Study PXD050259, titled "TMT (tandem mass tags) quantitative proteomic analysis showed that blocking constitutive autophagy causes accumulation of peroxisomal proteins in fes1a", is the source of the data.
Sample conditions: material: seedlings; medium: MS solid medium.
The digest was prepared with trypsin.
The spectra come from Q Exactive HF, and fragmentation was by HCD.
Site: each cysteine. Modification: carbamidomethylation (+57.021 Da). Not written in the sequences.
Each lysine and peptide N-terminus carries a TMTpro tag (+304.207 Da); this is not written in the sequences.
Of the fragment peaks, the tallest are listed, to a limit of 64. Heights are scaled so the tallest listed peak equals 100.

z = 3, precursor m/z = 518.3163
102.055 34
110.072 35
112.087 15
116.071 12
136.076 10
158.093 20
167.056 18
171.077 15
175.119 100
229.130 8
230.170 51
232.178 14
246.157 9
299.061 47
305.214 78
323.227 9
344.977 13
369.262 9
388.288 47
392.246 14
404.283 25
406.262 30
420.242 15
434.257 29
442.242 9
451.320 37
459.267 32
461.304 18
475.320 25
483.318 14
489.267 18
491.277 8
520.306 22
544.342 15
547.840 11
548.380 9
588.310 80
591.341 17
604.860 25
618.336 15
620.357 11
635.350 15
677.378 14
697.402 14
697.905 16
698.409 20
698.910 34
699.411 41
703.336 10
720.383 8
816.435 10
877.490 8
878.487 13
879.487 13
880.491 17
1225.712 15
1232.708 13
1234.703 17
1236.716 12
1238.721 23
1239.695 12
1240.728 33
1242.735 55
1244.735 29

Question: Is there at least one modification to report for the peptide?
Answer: Negative.

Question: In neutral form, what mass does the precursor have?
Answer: By the relation M = (m/z − 1.00728) × 3, M is 1551.927 Da.

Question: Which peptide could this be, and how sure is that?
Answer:
1. KIDENVAR (0.99)

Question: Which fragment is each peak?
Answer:
ion	m/z
y1	175.119
y5	588.310
whole tag	305.214
E immonium	102.055
y4	459.267
b5++	604.860
y1-NH3	158.093
R-NH3 immonium	112.087
b3++	483.318
b4++	547.840
y6	703.336
y4-NH3	442.242
b1++	369.262
y2	246.157
y2-NH3	229.130

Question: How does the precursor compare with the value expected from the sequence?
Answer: The theoretical value, m/z 518.3149, yields a relative error of +2.6 ppm.

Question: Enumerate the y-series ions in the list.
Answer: y1, y2, y4, y5 and y6.

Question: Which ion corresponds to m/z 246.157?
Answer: What appears at m/z 246.157 is y2, namely the last 2 residues (AR), charge 1+.

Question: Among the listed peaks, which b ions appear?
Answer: b1, b3, b4 and b5.